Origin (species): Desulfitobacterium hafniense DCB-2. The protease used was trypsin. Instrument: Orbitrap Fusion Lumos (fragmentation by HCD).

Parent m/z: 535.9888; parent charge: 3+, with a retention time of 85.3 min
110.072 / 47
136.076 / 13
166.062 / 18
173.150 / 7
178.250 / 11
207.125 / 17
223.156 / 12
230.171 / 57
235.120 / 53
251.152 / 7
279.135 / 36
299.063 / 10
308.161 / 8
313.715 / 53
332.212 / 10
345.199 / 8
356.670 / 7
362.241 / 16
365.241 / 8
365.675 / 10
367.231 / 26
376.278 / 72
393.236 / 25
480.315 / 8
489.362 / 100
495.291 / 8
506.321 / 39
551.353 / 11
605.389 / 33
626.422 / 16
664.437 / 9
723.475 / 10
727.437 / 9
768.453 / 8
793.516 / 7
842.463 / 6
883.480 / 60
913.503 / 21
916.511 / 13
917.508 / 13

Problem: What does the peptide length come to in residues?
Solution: 9 residues long.

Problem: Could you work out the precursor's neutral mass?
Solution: 1604.945 Da, found by subtracting 1.00728 from the m/z and multiplying the difference by 3.

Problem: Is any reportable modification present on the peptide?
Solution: Yes, report a TMT 6/10/11-plex tag on the N-terminus and a TMT 6/10/11-plex tag on K9.

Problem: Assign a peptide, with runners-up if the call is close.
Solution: [+229.1629]-YLVYDPHIK[+229.1629] - almost certain

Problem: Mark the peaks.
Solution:
110.072	imm(H)
136.076	imm(Y)
207.125	internal PH-28
223.156	internal HI-28
230.171	tag ion
235.120	internal PH
251.152	internal HI
313.715	y(3)^2+
362.241	y(4)^2+
365.241	a(1)
376.278	y(1)
393.236	b(1)
489.362	y(2)
506.321	b(2)
605.389	b(3)
626.422	y(3)
723.475	y(4)
768.453	b(4)
883.480	b(5)